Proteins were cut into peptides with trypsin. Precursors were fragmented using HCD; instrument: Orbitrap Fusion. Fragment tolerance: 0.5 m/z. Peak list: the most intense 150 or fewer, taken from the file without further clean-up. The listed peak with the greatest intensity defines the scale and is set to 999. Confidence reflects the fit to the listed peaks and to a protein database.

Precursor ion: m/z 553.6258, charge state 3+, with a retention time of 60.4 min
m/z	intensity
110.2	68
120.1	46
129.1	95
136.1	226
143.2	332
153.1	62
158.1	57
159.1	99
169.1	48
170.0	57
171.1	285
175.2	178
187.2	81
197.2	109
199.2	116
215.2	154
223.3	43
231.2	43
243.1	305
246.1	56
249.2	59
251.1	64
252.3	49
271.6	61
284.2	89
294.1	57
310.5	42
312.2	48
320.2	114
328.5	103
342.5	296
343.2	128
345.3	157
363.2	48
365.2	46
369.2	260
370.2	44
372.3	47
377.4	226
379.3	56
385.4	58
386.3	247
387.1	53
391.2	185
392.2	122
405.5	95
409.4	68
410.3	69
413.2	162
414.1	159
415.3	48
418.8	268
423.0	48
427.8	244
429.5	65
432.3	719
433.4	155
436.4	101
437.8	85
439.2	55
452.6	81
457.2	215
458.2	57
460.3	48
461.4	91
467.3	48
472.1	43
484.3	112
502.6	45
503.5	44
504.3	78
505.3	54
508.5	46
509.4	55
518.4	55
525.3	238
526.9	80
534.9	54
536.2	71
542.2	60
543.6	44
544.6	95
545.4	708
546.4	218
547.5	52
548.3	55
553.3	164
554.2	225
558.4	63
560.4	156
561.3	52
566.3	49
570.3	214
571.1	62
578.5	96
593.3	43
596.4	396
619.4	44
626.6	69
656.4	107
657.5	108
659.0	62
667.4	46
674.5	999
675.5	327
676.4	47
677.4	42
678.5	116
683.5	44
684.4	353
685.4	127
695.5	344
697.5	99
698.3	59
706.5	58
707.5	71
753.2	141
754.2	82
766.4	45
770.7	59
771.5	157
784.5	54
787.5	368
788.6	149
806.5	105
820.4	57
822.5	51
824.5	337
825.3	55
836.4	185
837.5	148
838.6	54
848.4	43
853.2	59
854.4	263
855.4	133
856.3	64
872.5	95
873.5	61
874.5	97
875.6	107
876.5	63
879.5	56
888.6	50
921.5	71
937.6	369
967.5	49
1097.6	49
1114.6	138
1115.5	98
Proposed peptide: [Gln->pyro-Glu]-QHHALNSTLEISGLR 99%
Modified residues: cyclisation to pyroglutamate on the N-terminus
Molecular formula: C71H115N23O23
Theoretical neutral mass: 1657.8536 Da
Error: +1.2 ppm
Share of listed intensity explained: 38%
Bond coverage: 11 of 14
Observed mass: 1657.856 Da
Identified fragments:
- 110.2: Imm-H
- 175.2: y1
- 231.2: b2-H2O
- 249.2: b2
- 345.3: y3
- 369.2: b3-NH3
- 370.2: b3-NH3 isotope
- 377.4: b7-H2O^2
- 386.3: b3 or b7^2
- 427.8: b8-H2O^2
- 432.3: y4
- 433.4: y4 isotope
- 457.2: b4
- 458.2: b4 isotope
- 484.3: b9-H2O^2
- 545.4: y5
- 546.4: y5 isotope
- 570.3: b5
- 571.1: b5 isotope
- 656.4: y6-H2O or a6
- 657.5: y6-NH3
- 667.4: b6-NH3
- 674.5: y6
- 675.5: y6 isotope
- 684.4: b6
- 685.4: b6 isotope
- 771.5: b7
- 787.5: y7
- 788.6: y7 isotope
- 872.5: b8
- 873.5: b8 isotope
- 888.6: y8
- 1114.6: b10
- 1115.5: b10 isotope